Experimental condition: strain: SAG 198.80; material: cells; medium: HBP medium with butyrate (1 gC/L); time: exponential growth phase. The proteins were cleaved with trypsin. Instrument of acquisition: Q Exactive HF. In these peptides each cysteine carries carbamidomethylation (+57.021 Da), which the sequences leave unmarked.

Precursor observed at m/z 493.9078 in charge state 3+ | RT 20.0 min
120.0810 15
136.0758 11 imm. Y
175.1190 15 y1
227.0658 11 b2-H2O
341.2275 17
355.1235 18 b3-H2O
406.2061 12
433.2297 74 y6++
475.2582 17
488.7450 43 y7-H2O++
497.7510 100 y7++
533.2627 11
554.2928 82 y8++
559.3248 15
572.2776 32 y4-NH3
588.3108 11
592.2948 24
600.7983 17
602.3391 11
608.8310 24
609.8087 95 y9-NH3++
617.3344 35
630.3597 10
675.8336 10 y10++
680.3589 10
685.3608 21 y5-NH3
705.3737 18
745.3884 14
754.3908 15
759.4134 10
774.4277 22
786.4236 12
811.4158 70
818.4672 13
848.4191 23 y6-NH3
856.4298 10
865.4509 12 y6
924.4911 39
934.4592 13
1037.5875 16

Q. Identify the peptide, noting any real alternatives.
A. EDQLEYLEERR
How sure: 0.99
Probable second peptide in the scan: LCGLLIGHGGQTVR/3 at m/z 494.27, with 617.33 = y6; 754.39 = y7; 811.42 = y8; 1037.59 = y10